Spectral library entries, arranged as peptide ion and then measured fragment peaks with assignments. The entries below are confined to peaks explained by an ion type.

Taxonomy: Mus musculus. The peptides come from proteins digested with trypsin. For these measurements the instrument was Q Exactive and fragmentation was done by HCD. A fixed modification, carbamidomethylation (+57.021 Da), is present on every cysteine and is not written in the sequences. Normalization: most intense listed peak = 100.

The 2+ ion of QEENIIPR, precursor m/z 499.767
175.12 | 23% (y1); 240.10 | 10% (b2-H2O); 241.08 | 12% (b2-NH3);
255.14 | 12% (y2-NH3); 258.11 | 14% (b2); 272.17 | 100% (y2);
369.14 | 16% (b3-H2O); 387.15 | 9% (b3); 595.36 | 8% (y5-NH3);
612.38 | 34% (y5); 741.43 | 35% (y6); 870.47 | 16% (y7)
P(correct): 98%